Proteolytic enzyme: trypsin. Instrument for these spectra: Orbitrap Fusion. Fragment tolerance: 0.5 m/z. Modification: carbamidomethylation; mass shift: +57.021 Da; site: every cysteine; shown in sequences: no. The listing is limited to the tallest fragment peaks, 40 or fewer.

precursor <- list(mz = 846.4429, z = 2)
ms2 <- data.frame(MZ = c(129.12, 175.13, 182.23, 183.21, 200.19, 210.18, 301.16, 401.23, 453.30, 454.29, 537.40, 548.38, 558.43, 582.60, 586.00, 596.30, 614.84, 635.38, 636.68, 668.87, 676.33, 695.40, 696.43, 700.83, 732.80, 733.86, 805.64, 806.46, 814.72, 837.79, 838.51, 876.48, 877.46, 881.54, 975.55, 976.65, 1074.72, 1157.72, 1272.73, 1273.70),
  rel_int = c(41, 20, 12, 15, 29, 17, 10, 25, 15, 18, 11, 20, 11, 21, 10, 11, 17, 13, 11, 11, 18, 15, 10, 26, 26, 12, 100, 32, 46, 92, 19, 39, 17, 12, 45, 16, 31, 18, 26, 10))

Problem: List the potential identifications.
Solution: QVKDM[+15.9949]VVAEKFPER
Confidence in the match: 99%
Not ruled out: none found

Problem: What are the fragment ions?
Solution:
175.13,y(1)
200.19,a(2)
210.18,b(2)-H2O
401.23,y(3)
453.30,b(4)-H2O
454.29,b(4)-NH3
548.38,y(4)
668.87,y(11)^2+
676.33,y(5)
732.80,y(12)^2+
805.64,y(6)
806.46,y(6) isotope
837.79,prec-H2O^2+
876.48,y(7)
877.46,y(7) isotope
975.55,y(8)
976.65,y(8) isotope
1074.72,y(9)

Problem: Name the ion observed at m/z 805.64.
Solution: m/z 805.64 represents y(6), namely the last 6 residues (EKFPER), charge 1+.

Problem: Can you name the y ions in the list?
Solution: y1, y3, y4, y5, y6, y7, y8, y9, y11 and y12.

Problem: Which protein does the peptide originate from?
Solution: Pyrroline-5-carboxylate reductase (proC, I7F763), residues 26 to 39.

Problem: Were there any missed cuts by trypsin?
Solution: Yes, 2; the enzyme did not cut after K3 and K10.